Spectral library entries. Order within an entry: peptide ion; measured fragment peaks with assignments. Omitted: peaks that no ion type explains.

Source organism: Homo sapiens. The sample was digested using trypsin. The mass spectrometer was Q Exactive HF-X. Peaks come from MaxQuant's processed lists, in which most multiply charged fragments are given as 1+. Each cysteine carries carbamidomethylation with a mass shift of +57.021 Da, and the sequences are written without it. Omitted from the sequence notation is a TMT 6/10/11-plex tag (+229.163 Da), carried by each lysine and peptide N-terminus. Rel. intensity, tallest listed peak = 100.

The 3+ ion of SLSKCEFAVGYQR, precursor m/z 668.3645
101.0711 | 8 <imm. Q>
136.0760 | 19 <imm. Y>
175.1193 | 36 <y1>
230.1707 | 100 <whole tag>
286.1518 | 7 <y2-NH3>
317.2028 | 15 <b1>
430.2878 | 7 <b2>
523.2639 | 8 <y4>
840.4385 | 9 <y7>
1135.6571 | 8 <a6>
1163.6517 | 21 <b6>
1282.7249 | 10 <a7>
1310.7205 | 22 <b7>
1381.7574 | 27 <b8>
1480.8267 | 8 <b9>
1537.8477 | 15 <b10>
ID confidence: high